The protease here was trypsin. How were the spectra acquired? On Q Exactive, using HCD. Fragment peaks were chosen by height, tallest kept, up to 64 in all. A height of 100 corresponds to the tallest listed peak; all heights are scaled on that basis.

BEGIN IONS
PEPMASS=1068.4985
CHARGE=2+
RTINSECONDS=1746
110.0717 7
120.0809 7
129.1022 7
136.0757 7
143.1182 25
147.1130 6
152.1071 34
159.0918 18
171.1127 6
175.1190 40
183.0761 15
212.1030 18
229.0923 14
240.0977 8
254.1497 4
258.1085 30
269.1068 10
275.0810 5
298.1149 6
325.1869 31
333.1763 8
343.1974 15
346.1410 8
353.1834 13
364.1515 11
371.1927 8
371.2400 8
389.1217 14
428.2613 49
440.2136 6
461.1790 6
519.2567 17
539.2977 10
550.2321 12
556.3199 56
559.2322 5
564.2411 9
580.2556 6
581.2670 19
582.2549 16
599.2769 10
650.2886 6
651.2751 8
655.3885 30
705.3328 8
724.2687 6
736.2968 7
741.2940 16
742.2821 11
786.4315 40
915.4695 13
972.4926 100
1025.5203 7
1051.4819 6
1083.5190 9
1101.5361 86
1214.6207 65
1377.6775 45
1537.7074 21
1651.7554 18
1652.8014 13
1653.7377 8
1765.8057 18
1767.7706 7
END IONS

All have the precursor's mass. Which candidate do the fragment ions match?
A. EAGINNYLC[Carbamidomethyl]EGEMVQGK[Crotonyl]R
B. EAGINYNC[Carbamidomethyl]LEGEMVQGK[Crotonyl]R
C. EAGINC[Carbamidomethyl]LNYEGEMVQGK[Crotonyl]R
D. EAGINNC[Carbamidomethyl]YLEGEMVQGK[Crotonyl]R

Option D: EAGINNC[Carbamidomethyl]YLEGEMVQGK[Crotonyl]R.

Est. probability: 0.99
Fragment annotation:
175.1190: y1 +R
371.2400: y2 +K[Crotonyl]
428.2613: y3 +G
556.3199: y4 +Q
655.3885: y5 +V
786.4315: y6 +M
915.4695: y7 +E
972.4926: y8 +G
1101.5361: y9 +E
1214.6207: y10 +L
1377.6775: y11 +Y
1537.7074: y12 +C[Carbamidomethyl]
1651.7554: y13 +N
1765.8057: y14 +N
258.1085: b3 +EAG
371.1927: b4 +I
599.2769: b6 +NN
539.2977: y4-NH3
1083.5190: y9-H2O
183.0761: b2-H2O
240.0977: b3-H2O
353.1834: b4-H2O
581.2670: b6-H2O
582.2549: b6-NH3
741.2940: b7-H2O
742.2821: b7-NH3
343.1974: a4
143.1182: internal-GI-CO
171.1127: internal-GI
229.0923: internal-NN
254.1497: internal-GK[Crotonyl]
275.0810: internal-NC[Carbamidomethyl]
389.1217: internal-NNC[Carbamidomethyl]
136.0757: imm(Y)